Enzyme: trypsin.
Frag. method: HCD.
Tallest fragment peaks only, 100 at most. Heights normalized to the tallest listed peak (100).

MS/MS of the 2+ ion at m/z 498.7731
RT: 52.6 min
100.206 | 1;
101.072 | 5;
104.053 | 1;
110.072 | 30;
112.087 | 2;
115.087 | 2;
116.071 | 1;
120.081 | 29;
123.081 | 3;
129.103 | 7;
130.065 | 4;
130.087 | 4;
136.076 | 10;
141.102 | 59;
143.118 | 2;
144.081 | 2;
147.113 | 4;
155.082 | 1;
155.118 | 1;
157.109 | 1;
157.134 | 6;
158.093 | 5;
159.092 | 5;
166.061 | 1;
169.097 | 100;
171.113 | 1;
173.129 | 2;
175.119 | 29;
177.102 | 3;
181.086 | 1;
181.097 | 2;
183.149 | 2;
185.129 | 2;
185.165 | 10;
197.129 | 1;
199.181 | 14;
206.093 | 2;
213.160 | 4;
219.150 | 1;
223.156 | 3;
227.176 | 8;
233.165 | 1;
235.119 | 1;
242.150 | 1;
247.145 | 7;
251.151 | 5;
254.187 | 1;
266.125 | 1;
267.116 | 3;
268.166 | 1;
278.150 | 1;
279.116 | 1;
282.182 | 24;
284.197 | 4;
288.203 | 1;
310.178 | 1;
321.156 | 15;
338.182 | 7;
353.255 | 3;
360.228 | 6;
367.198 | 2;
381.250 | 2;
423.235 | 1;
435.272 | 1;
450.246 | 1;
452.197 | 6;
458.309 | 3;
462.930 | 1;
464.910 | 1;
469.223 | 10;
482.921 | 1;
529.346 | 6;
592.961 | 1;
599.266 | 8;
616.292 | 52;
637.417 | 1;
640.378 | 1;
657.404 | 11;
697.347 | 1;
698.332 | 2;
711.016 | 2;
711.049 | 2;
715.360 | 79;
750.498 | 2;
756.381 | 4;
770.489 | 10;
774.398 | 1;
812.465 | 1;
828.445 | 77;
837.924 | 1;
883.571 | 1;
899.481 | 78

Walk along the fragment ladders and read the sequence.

The precursor's neutral mass is 995.532 Da, given m/z 498.7731 and charge 2+.

y series, read from the C-terminus, beginning at water plus a proton (19.018):
y1 175.119: +156.101 = R
y2 338.182: +163.063 = Y
y3 469.223: +131.041 = M
y4 616.292: +147.069 = F
y5 715.360: +99.068 = V
y6 828.445: +113.085 = L/I
y7 899.481: +71.036 = A
Last y ion to MH+: 97.06 = P

b series, N-terminal end first, starting from the mass of a proton (1.007):
b2 169.097: +168.090 = perhaps A + P (order unknown)
b3 282.182: +113.085 = L/I
b4 381.250: +99.068 = V

Matched to PAIVFMYR, 995.526 Da calc. The steps do not tell L from I, so the letters chosen there are not shown by the ladders.

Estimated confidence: 99%
Matched peaks:
175.119  y1
338.182  y2
469.223  y3
616.292  y4
715.360  y5
828.445  y6
899.481  y7
450.246  y7^2
169.097  b2
282.182  b3
381.250  b4
157.109  y1-18
158.093  y1-17
321.156  y2-17
452.197  y3-17
599.266  y4-17
698.332  y5-17
141.102  a2
254.187  a3
353.255  a4
157.134  internal AI-28
185.129  internal AI
185.165  internal IV-28
213.160  internal IV
219.150  internal VF-28
247.145  internal VF
279.116  internal FM
284.197  internal AIV
360.228  internal IVF
104.053  imm. M
112.087  imm. R-17
120.081  imm. F
136.076  imm. Y